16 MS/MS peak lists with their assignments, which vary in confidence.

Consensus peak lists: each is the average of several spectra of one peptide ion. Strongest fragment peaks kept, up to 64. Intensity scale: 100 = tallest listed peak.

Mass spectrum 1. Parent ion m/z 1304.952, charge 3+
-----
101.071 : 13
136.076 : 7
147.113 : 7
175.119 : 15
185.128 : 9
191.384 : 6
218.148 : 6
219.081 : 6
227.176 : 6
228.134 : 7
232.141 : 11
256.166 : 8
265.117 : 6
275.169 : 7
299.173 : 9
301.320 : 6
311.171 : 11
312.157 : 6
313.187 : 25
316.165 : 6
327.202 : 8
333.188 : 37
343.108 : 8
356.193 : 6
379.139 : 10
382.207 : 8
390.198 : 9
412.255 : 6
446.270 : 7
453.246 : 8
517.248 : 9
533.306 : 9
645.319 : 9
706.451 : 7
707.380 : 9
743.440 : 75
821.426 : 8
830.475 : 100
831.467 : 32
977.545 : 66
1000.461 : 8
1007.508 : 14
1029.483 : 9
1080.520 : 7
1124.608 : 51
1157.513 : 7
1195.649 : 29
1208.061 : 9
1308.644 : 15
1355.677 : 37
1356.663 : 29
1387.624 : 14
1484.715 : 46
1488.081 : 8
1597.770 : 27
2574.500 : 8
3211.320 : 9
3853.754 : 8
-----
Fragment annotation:
101.071,imm. Q
175.119,y1
185.128,b2
219.081,internal AM[Oxidation]
227.176,internal LL
228.134,internal GGI
232.141,y2
256.166,b3
316.165,y3-NH3
333.188,y3
379.139,internal C[Carbamidomethyl]AF
446.270,y4
453.246,b6-CH4SO
517.248,b6
533.306,y5
743.440,y7
830.475,y8
831.467,y8 isotope
977.545,y9
1124.608,y10
1195.649,y11
1355.677,y12
1356.663,y12 isotope
1484.715,y13
Peptide call: ALAM[Oxidation]GGIFGGEHSGVN[Deamidated]DETQN[Deamidated]VLLEC[Carbamidomethyl]AFFSPLSITGR
Assignment confidence: highly likely, 90%
Protein's organism: Escherichia coli
Order not shown by the fragments: A1-L2, M4-G6, I7-L24, P31-L32

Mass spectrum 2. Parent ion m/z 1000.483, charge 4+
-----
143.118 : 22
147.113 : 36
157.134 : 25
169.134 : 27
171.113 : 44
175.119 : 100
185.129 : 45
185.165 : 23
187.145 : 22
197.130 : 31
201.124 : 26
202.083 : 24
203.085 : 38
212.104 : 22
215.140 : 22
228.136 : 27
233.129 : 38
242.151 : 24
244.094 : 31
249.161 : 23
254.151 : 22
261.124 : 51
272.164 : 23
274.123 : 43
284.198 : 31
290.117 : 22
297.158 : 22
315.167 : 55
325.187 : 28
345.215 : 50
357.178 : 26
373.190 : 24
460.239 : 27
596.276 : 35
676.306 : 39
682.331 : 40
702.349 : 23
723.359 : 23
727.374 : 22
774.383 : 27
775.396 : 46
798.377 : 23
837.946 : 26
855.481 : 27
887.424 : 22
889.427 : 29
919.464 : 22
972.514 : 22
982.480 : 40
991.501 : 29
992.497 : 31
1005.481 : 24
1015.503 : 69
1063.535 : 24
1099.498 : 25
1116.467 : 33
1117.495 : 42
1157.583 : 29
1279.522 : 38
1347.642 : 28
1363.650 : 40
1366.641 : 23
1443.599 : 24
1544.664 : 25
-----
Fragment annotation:
175.119,y1
203.085,b2
244.094,internal GEG
274.123,b3
284.198,internal AVI
373.190,b4
676.306,y6
682.331,y12++
798.377,y14++
1015.503,y9
1363.650,y12
Peptide call: AMAVIDPVKLVIEN[Deamidated]YQGEGEM[Oxidation]VTMPNHPNKPEMGSR
Assignment confidence: about even, 55%

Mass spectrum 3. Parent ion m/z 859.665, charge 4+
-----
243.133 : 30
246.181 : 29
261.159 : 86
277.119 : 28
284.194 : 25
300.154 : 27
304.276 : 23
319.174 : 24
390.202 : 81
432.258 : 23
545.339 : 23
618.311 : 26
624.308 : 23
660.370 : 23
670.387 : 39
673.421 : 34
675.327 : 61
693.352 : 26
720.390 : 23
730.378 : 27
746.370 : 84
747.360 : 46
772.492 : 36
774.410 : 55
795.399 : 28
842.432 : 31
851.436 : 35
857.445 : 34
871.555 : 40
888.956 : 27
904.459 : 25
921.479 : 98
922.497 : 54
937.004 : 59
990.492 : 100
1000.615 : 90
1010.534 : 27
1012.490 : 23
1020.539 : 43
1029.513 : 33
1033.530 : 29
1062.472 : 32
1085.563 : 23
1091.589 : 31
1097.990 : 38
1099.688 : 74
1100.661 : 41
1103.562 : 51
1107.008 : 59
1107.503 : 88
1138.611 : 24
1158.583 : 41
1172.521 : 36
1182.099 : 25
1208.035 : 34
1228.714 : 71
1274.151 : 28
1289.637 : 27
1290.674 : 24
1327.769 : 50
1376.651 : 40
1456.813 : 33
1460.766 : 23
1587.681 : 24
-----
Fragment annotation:
284.194,internal ILG
300.154,internal LAD
319.174,y3
432.258,y4
545.339,y5
660.370,y6
746.370,y14-H2O++
774.410,y7
904.459,y8-NH3
921.479,y8
922.497,y8 isotope
1012.490,b20-H2O++
1020.539,y9
1091.589,y10
1107.503,b22++
Peptide call: ALEANN[Deamidated]GHDGTWIAHPGLADTAMAVFNDILGSR
Assignment confidence: more likely than not, 75%
Alternative assignments: ALEAN[Deamidated]NGHDGTWIAHPGLADTAMAVFNDILGSR (less likely, 15%)
Same sequence; the site is what is uncertain.

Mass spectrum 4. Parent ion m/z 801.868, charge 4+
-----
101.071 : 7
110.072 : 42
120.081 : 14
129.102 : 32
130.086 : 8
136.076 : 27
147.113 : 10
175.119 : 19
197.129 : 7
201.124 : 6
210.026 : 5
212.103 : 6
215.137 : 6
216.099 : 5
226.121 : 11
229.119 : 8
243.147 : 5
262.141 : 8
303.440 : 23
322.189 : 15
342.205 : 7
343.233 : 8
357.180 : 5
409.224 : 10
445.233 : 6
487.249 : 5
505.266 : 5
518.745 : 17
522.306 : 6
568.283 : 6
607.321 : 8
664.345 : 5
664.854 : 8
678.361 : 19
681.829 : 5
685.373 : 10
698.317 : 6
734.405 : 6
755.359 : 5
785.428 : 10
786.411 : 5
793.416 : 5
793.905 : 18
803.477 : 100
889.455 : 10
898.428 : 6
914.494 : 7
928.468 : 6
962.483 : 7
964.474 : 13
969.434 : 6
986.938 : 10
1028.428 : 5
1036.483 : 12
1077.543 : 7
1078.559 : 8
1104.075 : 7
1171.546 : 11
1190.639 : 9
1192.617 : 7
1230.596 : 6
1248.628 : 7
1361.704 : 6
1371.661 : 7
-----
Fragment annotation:
110.072,imm. H
136.076,imm. Y
175.119,y1
322.189,b3
357.180,internal VGEA
409.224,y3
445.233,b9++
518.745,b10++
522.306,y4
568.283,b11++
607.321,b6
678.361,b7
685.373,y5
889.455,b9
1036.483,b10
Peptide call: ALHVGEAPNM[Oxidation]VVC[Carbamidomethyl]WGGHSIN[Deamidated]EN[Deamidated]EYLYAR
Assignment confidence: highly likely, 90%
Protein's organism: Escherichia coli
Order not shown by the fragments: A1-H3, V4-E6, P8-N9, V12-E23, Y26-A27

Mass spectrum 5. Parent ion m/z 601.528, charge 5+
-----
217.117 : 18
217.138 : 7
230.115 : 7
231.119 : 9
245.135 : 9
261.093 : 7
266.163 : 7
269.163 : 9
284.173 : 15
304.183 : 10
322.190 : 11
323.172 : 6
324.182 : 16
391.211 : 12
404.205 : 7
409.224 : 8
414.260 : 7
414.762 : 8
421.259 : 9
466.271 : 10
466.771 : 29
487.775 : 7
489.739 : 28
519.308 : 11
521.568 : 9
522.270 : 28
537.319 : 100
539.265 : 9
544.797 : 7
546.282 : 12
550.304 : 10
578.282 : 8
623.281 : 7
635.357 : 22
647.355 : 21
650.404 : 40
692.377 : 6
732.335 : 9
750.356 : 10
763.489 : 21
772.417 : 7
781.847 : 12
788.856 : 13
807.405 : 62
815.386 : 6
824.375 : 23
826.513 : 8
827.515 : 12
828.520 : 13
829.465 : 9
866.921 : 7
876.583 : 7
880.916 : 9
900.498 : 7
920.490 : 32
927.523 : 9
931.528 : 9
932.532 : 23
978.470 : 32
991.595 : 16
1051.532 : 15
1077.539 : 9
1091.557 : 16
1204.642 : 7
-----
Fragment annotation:
217.117,b4-H2O++
217.138,internal IM-CO
231.119,internal MV
245.135,internal IM
266.163,y2-H2O
269.163,y5++
284.173,y2
322.190,b3
391.211,internal PGVH
404.205,b8++
522.270,b5
537.319,y5
635.357,b6
650.404,y6
692.377,b7
763.489,y7
807.405,b8
829.465,y16++
920.490,b9
927.523,y18++
991.595,y9
1051.532,b10
Peptide call: ALHEAIGDIMVPVHTGNGSIDLIIPGVHK
Assignment confidence: almost certain, 99%
Order not shown by the fragments: A1-H3, E4-A5, P12-V13, H14-I20, D21-L22, P25-V27, H28-K29

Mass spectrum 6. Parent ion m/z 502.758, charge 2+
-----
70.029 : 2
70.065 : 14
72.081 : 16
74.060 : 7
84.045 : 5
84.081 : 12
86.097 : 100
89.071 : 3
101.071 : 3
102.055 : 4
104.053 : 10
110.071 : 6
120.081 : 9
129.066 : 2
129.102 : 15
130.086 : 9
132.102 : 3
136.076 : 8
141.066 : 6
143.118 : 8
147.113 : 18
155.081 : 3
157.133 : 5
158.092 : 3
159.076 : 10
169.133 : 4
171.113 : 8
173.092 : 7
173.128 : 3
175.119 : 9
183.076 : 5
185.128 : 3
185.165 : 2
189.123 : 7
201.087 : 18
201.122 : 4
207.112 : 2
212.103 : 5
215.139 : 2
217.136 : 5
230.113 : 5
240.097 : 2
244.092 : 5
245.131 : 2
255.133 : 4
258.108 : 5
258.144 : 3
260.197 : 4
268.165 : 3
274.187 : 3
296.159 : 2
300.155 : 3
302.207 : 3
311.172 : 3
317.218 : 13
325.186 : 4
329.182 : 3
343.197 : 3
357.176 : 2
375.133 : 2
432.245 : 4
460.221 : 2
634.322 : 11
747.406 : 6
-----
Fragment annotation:
84.081,imm. K-NH3
86.097,imm. L/I
104.053,imm. M
129.102,y1-H2O
130.086,y1-NH3
143.118,internal GL-CO
147.113,y1
157.133,internal AL-CO
159.076,a2
171.113,internal GL
185.128,internal AL
217.136,internal LM-CO
230.113,a3
240.097,b3-H2O
244.092,internal ADG
245.131,internal LM
258.108,b3
260.197,y2
300.155,internal N[Deamidated]AL
317.218,y3
357.176,internal ADGL
375.133,internal MADG
432.245,y4
634.322,y6
747.406,y7
Peptide call: AN[Deamidated]ALMADGLK
Assignment confidence: almost certain, 99%
Order not shown by the fragments: A1-A3, M5-A6

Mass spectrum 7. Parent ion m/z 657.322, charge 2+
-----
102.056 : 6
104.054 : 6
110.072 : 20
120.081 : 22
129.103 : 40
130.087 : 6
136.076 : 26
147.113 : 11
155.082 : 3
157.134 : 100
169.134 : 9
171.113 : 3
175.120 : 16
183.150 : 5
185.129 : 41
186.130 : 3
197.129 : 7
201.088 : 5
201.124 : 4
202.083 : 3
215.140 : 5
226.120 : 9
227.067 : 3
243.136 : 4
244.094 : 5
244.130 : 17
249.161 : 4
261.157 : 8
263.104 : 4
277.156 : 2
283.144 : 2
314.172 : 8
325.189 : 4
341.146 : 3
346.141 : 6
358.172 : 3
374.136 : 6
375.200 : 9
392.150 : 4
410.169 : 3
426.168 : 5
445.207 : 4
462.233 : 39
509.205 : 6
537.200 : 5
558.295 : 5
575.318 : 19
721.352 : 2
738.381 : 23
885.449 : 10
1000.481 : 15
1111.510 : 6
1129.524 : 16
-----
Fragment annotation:
102.056,imm. E
120.081,imm. F
129.103,y1-H2O
130.087,y1-NH3
136.076,imm. Y
147.113,y1
157.134,a2
185.129,b2
186.130,b2 isotope
201.124,internal IS
202.083,internal SN
215.140,internal IE-CO
243.136,internal IE
244.130,y2-NH3
249.161,internal YI-CO
261.157,y2
263.104,internal N[Deamidated]F
277.156,internal YI
314.172,b3
358.172,y3-NH3
374.136,internal EN[Deamidated]F-H2O
375.200,y3
392.150,internal EN[Deamidated]F
426.168,internal N[Deamidated]FY
445.207,y4-NH3
462.233,y4
558.295,y5-NH3
575.318,y5
721.352,y6-NH3
738.381,y6
885.449,y7
1000.481,y8
1111.510,y9-H2O
1129.524,y9
Peptide call: AIEN[Deamidated]FYISNNK
Assignment confidence: almost certain, 99%
Protein's organism: Escherichia coli
Order not shown by the fragments: A1-I2

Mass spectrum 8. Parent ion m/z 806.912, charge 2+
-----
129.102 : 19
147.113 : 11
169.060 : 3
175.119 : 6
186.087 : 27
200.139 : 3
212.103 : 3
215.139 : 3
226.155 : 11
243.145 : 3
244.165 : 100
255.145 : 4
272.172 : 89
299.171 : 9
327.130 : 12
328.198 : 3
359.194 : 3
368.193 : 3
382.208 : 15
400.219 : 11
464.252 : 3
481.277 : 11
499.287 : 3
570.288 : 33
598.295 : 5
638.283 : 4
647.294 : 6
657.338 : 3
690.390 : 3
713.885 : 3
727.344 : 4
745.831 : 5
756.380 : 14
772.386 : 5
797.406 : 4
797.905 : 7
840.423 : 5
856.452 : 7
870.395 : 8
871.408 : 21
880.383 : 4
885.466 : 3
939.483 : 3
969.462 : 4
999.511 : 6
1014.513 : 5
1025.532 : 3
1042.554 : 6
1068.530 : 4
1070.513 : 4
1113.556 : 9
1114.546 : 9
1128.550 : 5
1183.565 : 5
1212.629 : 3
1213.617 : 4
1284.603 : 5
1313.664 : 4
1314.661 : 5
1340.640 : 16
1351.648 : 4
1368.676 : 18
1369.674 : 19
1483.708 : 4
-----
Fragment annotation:
129.102,y1-H2O
147.113,y1
169.060,b2-NH3
186.087,b2
212.103,internal PN
215.139,internal IT
226.155,y2-H2O
244.165,y2
299.171,b3
327.130,internal PND
359.194,y3
382.208,b4-H2O
400.219,b4
481.277,b5-H2O
499.287,b5
570.288,y5
598.295,y11-H2O++
797.905,parent-H2O++
871.408,y8
999.511,y9
1025.532,b10-H2O
1114.546,y10
1213.617,y11
1314.661,y12
1351.648,b13-H2O
1369.674,b13
Peptide call: ANITVN[Deamidated]KN[Deamidated]SVPNDPK
Assignment confidence: highly likely, 95%
Protein's organism: Escherichia coli
Order not shown by the fragments: A1-N2, N8-V10, P11-N12

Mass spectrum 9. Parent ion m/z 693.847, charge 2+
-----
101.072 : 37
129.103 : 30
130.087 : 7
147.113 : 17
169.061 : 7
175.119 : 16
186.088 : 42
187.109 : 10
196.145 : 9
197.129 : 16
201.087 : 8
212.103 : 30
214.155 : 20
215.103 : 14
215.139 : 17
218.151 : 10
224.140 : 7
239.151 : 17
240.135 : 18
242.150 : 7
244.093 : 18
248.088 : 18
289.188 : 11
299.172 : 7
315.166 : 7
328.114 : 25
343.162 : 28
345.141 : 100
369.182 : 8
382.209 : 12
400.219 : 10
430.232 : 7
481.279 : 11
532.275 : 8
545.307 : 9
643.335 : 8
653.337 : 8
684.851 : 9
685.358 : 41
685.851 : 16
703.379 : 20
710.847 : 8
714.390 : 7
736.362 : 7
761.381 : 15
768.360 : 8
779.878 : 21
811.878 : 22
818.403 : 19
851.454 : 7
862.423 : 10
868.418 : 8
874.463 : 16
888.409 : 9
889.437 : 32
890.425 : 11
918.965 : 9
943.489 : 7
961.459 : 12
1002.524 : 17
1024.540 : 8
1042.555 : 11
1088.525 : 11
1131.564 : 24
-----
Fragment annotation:
169.061,b2-NH3
186.088,b2
248.088,y2
299.172,b3
315.166,internal TVN
328.114,y3-NH3
345.141,y3
382.209,b4-H2O
400.219,b4
430.232,internal KN[Deamidated]SV
481.279,b5-H2O
888.409,y8
943.489,b9
1024.540,b10-H2O
1042.555,b10
1088.525,y10
Peptide call: ANITVNKN[Deamidated]SVPND
Assignment confidence: about even, 55%
Alternative assignments: ANITVN[Deamidated]KNSVPND (about even, 40%)
Same sequence; the site is what is uncertain.
Protein's organism: Escherichia coli

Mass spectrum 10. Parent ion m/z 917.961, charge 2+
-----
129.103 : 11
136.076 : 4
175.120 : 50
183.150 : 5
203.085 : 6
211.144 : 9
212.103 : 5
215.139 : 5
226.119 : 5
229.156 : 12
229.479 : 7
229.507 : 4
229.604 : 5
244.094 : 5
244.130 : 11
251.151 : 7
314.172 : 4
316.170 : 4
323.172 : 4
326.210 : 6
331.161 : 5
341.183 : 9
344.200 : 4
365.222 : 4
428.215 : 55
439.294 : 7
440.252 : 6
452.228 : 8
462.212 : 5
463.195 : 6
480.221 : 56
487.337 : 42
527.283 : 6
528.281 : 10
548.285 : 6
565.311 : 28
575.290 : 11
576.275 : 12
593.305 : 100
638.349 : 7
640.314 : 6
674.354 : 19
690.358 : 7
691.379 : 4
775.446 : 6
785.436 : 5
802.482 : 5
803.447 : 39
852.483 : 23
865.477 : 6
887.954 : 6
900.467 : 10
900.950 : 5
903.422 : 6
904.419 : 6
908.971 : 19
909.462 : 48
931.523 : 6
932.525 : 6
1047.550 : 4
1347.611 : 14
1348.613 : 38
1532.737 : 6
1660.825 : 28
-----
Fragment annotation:
175.120,y1
203.085,b2
316.170,b3
487.337,y4
593.305,y10-NH3++
802.482,y7
904.419,b8
908.971,parent-H2O++
909.462,parent-NH3++
931.523,y8
932.525,y8 isotope
1348.613,b12
1532.737,b14
1660.825,b15
Peptide call: AMLAN[Deamidated]MRDELSDALKR
Assignment confidence: highly likely, 90%
Protein's organism: Escherichia coli
Order not shown by the fragments: A1-M2, A4-D8, L10-D12, A13-L14

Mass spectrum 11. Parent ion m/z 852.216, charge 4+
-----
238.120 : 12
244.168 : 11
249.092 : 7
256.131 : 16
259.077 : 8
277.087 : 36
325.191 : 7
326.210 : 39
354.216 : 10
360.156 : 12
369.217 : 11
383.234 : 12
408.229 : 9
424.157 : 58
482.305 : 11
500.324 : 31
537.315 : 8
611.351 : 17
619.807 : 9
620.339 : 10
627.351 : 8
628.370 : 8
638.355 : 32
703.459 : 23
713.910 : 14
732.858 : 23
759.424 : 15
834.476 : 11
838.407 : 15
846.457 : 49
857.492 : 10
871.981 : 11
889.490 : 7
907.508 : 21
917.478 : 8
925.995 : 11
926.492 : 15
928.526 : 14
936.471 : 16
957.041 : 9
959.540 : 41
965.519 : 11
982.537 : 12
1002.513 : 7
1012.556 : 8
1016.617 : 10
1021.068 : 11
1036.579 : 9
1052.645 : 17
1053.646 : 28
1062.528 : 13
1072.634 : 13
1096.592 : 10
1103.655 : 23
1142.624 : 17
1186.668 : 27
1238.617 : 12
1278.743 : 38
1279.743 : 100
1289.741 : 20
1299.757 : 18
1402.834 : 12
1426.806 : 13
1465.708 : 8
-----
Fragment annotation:
238.120,internal PGT-H2O
256.131,internal PGT
354.216,internal PAGK
369.217,internal PGTI
482.305,internal PGTIL
500.324,y5
611.351,y6-NH3
638.355,y19+++
759.424,y7
846.457,y8
871.981,y17++
907.508,y18++
957.041,y19++
959.540,y9
1012.556,y20-NH3++
1021.068,y20++
1072.634,y10
1186.668,y11
1299.757,y12
Peptide call: AAPGTILEAN[Deamidated]KQGIQVATGDGILNLLSMQPAGKK
Assignment confidence: highly likely, 90%
Order not shown by the fragments: A1-I14, T18-I22, M28-Q29, P30-K34

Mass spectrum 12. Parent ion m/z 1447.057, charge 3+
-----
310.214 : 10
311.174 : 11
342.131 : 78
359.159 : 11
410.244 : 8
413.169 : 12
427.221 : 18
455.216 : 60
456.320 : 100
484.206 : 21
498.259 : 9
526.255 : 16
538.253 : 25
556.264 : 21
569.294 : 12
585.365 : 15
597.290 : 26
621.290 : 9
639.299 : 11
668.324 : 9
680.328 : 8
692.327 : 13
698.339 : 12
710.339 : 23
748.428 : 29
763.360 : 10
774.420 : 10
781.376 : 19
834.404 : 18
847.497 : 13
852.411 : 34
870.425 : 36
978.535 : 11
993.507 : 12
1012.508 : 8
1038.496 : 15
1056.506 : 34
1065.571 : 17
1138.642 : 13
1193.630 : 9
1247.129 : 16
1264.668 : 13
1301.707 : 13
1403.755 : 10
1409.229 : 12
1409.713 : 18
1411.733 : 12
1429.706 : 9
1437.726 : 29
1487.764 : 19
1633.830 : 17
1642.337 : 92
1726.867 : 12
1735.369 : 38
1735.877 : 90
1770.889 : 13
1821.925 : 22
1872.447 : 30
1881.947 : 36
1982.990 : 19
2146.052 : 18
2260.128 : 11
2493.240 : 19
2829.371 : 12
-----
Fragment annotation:
310.214,internal PLV
311.174,internal PVN
342.131,internal PDE
410.244,internal PVNV
413.169,internal APDE
455.216,internal PDEI
456.320,y4
484.206,b5
556.264,internal PDEIT
569.294,a6
585.365,y5
597.290,b6
680.328,b7-H2O
698.339,b7
748.428,y6
781.376,b8-H2O
847.497,y7
852.411,b9-H2O
870.425,b9
978.535,y8
1038.496,b10-H2O
1056.506,b10
1065.571,y9
1193.630,y10
1247.129,y21++
1264.668,y11
1409.229,y24++
1409.713,y24++ isotope
1411.733,y12
1437.726,y25++
1633.830,y29-NH3++
1642.337,y29++
1726.867,y30-NH3++
1735.369,y30++
1735.877,y30++ isotope
1770.889,y31++
1881.947,y16
1982.990,y17
2146.052,y18
2493.240,y21
Peptide call: AAPDEITTAWPVNVGPLNPHLYTPNQMFAQSMVYEPLVK
Assignment confidence: almost certain, 99%
Protein's organism: Escherichia coli
Order not shown by the fragments: A1-E5, P11-V14, P16-N18, P19-L21, P24-M27, P36-K39

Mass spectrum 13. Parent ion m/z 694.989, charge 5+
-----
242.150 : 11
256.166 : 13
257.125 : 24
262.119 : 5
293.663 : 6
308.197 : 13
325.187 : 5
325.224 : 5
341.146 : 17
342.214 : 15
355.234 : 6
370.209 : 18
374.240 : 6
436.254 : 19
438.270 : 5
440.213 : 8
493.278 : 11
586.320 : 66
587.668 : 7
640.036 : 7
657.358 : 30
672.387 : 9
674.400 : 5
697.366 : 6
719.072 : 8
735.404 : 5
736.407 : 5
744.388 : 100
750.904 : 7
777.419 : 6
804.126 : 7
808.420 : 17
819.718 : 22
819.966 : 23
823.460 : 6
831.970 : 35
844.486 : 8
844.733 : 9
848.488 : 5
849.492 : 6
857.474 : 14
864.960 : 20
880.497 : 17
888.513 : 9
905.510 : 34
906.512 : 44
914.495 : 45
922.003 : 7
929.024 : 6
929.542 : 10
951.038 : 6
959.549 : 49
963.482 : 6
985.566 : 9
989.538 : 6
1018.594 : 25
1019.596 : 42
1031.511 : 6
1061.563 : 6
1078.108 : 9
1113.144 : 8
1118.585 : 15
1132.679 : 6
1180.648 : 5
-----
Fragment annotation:
242.150,internal LQ
256.166,b3
257.125,internal NAA
262.119,internal GFG
293.663,y5++
308.197,internal PPL
325.187,internal PLN
341.146,internal PDQ
374.240,y3
436.254,internal PPLQ
438.270,internal LPLN
440.213,internal PDQV
493.278,internal PPLQG
586.320,y5
640.036,b18+++
657.358,y6
672.387,b19+++
674.400,internal PLNHLV
744.388,y7
777.419,y15++
804.126,b23+++
857.474,y8
888.513,b16++
914.495,y9
951.038,b18-NH3++
959.549,b18++
1061.563,y10
1113.144,b21++
1118.585,y11
Peptide call: AALPLNHLVAKLKEYNAAPPLQGFGISAPDQVK
Assignment confidence: highly likely, 90%
Protein's organism: Escherichia coli
Order not shown by the fragments: A1-L3, P4-N16, P20-L21, P29-D30, Q31-K33

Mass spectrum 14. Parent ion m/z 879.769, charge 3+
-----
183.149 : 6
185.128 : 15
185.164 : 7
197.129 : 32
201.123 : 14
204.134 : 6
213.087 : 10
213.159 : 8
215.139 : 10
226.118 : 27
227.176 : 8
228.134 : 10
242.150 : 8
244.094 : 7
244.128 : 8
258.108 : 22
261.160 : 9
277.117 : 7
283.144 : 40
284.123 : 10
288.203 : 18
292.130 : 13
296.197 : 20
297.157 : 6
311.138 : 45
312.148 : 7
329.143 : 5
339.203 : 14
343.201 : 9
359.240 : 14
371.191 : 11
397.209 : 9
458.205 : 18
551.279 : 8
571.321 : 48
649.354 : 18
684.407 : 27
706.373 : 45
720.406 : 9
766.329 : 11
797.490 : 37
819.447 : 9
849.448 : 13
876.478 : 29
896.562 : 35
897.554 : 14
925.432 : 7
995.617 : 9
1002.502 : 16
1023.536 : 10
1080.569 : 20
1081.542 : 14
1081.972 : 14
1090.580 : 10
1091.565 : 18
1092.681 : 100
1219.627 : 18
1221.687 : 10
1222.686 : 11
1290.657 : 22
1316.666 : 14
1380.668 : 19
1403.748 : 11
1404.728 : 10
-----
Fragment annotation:
185.128,b2
296.197,internal PVV
359.240,y3
397.209,internal PDLA
571.321,y5
684.407,y6
797.490,y7
896.562,y8
897.554,y8 isotope
995.617,y9
1092.681,y10
Peptide call: ALEDM[Oxidation]GFYC[Carbamidomethyl]VDN[Deamidated]LPVVLLPDLAR
Assignment confidence: highly likely, 90%
Protein's organism: Escherichia coli
Order not shown by the fragments: A1-L2, E3-L13, P19-D20, L21-R23

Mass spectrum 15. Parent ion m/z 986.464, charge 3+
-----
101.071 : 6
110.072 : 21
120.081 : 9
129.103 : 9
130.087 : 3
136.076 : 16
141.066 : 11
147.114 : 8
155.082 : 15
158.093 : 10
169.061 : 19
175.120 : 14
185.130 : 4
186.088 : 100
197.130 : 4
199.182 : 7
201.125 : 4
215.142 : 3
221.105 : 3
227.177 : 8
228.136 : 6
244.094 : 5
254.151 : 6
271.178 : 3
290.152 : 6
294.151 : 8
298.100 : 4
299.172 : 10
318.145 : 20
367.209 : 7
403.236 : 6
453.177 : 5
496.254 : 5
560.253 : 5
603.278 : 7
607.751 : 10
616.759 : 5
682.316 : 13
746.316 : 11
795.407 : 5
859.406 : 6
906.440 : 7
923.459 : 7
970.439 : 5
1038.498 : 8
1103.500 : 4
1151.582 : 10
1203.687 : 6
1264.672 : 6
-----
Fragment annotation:
101.071,imm. Q
110.072,imm. H
129.103,y1-H2O
130.087,y1-NH3
136.076,imm. Y
147.114,y1
155.082,internal PG
158.093,a2
169.061,b2-NH3
186.088,b2
199.182,internal IL-CO
201.125,internal TV
227.177,internal IL
228.136,internal NL
244.094,internal DQ
271.178,a3
294.151,y2
298.100,internal C[Carbamidomethyl]H
299.172,b3
318.145,internal PGY
367.209,y3-CH4SO
453.177,internal GEEH
496.254,y4-CH4SO
560.253,y4
603.278,internal PGYLGN[Deamidated]
682.316,y6-CH4SO
746.316,y6
795.407,y7-CH4SO
859.406,y7
923.459,y8-CH4SO
970.439,y8-NH3
1038.498,y9-CH4SO
1151.582,y10-CH4SO
1264.672,y11-CH4SO
Peptide call: ANLPGYLGN[Deamidated]C[Carbamidomethyl]HSSGTVILDQLGEEHM[Oxidation]K
Assignment confidence: highly likely, 90%
Protein's organism: Escherichia coli
Order not shown by the fragments: A1-N2, P4-Q20, G22-E23, E24-H25

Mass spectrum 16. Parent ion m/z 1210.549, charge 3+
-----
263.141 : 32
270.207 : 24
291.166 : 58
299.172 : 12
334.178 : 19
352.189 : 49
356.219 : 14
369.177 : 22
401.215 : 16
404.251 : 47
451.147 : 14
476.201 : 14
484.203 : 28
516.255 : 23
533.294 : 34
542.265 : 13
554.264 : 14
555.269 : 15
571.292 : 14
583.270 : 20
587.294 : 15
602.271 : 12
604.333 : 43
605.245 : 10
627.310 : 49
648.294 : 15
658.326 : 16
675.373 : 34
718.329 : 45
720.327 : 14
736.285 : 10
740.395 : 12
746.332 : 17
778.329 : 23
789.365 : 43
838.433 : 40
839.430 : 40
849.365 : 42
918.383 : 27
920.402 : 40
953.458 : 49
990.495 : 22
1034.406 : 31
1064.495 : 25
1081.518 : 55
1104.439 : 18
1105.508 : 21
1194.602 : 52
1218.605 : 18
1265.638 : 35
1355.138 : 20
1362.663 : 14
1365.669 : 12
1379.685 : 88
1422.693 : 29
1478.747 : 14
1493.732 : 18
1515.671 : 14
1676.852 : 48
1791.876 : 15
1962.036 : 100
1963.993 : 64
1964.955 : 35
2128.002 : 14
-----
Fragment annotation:
263.141,internal VY
291.166,y3
369.177,internal PVGD
404.251,y4
451.147,internal YGDD
484.203,internal PVGDD
516.255,b5
533.294,y5
583.270,internal PVGDDV
587.294,y6-NH3
604.333,y6
675.373,y7
778.329,b7
838.433,y8
839.430,y16++
849.365,b8
920.402,b9
953.458,y9
1064.495,y20++
1081.518,y10
1105.508,y21-NH3++
1194.602,y11
1265.638,y12
1362.663,y13-H2O
2128.002,y20
Peptide call: AMLEAMMAAPVGDDVYGDDPTVN[Deamidated]ALQDYAAELSGK
Assignment confidence: almost certain, 99%
Protein's organism: Escherichia coli
Order not shown by the fragments: A1-A5, P10-V15, Y16-D19, P20-N23, S33-K35

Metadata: Species sampled: Escherichia coli. Peptides were fragmented with HCD.